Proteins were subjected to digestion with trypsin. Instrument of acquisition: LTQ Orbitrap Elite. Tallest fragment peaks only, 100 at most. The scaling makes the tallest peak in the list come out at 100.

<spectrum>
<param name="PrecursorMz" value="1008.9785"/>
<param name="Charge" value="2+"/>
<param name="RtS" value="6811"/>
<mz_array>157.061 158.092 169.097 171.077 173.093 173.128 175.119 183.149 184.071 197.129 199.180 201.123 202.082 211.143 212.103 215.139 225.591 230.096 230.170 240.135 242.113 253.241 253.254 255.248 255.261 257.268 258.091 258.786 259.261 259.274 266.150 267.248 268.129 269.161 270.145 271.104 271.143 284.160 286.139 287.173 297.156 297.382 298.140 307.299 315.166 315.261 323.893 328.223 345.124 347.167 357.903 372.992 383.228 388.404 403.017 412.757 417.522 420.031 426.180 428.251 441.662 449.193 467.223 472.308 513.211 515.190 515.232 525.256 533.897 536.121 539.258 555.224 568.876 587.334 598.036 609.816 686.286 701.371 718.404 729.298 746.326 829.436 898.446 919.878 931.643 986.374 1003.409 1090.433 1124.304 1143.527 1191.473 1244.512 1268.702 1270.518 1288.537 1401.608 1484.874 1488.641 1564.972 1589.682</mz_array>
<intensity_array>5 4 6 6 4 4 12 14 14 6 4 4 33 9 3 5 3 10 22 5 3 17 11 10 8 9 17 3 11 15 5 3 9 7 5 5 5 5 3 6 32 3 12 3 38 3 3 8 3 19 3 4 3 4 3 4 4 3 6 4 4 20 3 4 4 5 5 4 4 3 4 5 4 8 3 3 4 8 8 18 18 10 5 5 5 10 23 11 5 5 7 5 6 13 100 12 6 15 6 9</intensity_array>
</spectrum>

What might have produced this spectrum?
NSILTSLPTSPC(+57.02)PAEGC(+57.02)GR - high, 99%

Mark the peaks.
175.119: y1+; 449.193: y4+; 746.326: y7+; 1003.409: y9+; 1090.433: y10+; 1191.473: y11+; 1288.537: y12+; 1401.608: y13+; 1488.641: y14+; 1589.682: y15+; 202.082: b2+; 315.166: b3+; 428.251: b4+; 158.092: y1-NH3+; 729.298: y7-NH3+; 986.374: y9-NH3+; 1270.518: y12-H2O+; 184.071: b2-H2O+; 297.156: b3-H2O+; 298.140: b3-NH3+; 287.173: a3+; 169.097: int. PA; 173.128: int. SI-CO; 183.149: int. LP-CO; 197.129: int. LT-H2O; 201.123: int. SI; 211.143: int. LP; 215.139: int. LT; 230.096: int. PC(+57.02)-CO; 258.091: int. PC(+57.02); 268.129: int. PTS-H2O; 286.139: int. PTS; 328.223: int. ILT; 345.124: int. SPC(+57.02); 426.180: int. PC(+57.02)PA; 515.190: int. PAEGC(+57.02); 555.224: int. PC(+57.02)PAE